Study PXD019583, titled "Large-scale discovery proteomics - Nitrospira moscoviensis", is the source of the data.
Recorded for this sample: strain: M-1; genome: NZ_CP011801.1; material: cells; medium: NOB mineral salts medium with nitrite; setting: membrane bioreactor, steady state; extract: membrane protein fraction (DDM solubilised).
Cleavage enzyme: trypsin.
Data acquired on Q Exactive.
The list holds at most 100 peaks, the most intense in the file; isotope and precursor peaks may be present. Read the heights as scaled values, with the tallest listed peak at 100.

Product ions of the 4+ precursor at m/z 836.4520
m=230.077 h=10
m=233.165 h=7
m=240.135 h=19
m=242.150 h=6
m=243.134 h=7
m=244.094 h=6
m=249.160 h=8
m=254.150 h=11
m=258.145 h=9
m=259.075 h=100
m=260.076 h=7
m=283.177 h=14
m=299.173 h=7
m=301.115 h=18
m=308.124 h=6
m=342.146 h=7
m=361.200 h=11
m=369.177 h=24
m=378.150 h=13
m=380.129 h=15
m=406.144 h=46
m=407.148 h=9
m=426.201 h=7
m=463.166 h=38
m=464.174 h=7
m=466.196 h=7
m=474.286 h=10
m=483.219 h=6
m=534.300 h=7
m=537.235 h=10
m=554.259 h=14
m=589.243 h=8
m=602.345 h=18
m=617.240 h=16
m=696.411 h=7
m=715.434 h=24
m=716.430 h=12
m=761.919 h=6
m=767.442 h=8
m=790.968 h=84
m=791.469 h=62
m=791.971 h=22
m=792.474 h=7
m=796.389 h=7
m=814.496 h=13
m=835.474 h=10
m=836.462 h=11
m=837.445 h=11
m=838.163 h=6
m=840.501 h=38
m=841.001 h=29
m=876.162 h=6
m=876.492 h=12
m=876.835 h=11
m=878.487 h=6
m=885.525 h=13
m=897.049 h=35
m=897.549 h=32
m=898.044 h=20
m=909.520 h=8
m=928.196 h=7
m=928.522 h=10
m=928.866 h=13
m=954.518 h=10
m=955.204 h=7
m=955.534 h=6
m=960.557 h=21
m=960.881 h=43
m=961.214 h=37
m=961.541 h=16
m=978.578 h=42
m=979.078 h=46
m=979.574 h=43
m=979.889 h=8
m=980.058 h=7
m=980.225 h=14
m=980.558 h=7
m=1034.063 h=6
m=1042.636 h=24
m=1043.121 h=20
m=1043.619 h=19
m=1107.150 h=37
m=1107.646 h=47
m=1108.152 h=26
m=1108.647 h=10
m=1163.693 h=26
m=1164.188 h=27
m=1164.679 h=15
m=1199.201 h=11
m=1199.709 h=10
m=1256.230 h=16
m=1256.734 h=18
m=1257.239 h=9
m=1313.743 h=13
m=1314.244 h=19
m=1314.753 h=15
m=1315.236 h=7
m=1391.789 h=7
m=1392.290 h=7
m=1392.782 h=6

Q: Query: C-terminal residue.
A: R = arginine.

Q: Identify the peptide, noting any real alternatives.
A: QMFGPGVDNAIEKYLVPSRELLAVLQLWR
Est. probability: 90%

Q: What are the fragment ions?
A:
  790.968 y13++
  791.469 y13++ isotope
  1107.646 y18++ isotope
  979.078 y16++ isotope
  979.574 y16++ 2nd isotope
  978.578 y16++
  840.501 y14++
  1107.150 y18++
  897.049 y15++
  897.549 y15++ isotope
  841.001 y14++ isotope
  1164.188 y19++ isotope
  1108.152 y18++ 2nd isotope
  1163.693 y19++
  715.434 y5+
  369.177 internal PGVD
  1042.636 y17++
  791.971 y13++ 2nd isotope
  960.557 y25+++
  898.044 y15++ 2nd isotope
  1314.244 y22++ isotope
  301.115 internal DNA
  1256.734 y21++ isotope
  602.345 y4+
  1256.230 y21++
  1164.679 y19++ 2nd isotope
  1314.753 y22++ 2nd isotope
  554.259 internal PGVDNA
  814.496 y6+
  1313.743 y22++
  885.525 y7+
  876.492 y22+++ isotope
  836.462 precursor++++
  361.200 y2+
  254.150 internal PGV
  1199.201 y20++
  474.286 y3+
  1199.709 y20++ isotope
  1108.647 y18++ 3rd isotope
  928.522 y24+++ isotope
  1257.239 y21++ 2nd isotope
  928.196 y24+++
  1391.789 y24++
  792.474 y13++ 3rd isotope
  299.173 internal NAI
  696.411 internal PSRELL
  1392.290 y24++ isotope
  876.162 y22+++
  483.219 internal PGVDN
  1392.782 y24++ 2nd isotope

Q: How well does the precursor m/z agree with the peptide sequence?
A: Taking 836.4562 as the calculated m/z, the error equals -5.1 ppm.

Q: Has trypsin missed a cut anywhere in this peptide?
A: Missed sites: 2, after K13 and R19.

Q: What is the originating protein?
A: Putative Nitrite oxidoreductase, beta subunit (NITMOv2_4027, A0A0K2GHK9), residues 337 to 365; number of other genes with the same peptide: 4.